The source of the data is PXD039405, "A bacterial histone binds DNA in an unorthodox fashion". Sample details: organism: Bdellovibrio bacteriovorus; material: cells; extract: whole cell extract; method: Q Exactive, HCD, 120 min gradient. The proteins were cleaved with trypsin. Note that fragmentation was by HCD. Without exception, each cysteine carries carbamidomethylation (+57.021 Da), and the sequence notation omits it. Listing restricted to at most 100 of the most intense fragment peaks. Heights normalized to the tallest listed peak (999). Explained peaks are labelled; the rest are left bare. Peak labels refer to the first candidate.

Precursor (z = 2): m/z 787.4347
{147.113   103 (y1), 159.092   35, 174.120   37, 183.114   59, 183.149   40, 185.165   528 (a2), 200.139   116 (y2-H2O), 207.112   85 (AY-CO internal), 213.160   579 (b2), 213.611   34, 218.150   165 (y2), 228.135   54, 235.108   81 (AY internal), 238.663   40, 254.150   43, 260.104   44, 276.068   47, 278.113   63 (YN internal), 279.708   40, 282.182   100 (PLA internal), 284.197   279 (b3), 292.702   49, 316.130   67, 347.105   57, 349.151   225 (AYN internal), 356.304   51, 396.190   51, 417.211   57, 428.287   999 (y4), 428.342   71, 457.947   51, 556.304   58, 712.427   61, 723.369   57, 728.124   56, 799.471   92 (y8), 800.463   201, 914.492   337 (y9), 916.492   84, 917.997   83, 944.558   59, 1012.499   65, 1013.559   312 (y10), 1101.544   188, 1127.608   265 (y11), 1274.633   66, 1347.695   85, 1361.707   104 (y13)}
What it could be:
* LVAYNVDSNGLPLAK (99%)
Modifications: none
Elemental formula: C71H116N18O22
Calculated monoisotopic mass: 1572.8512 Da
Precursor error: +2.3 ppm
Bonds covered: 9 of 14
Taxon: Bdellovibrio bacteriovorus
Order taken from the database: L1-V2, S8-L11, P12-L13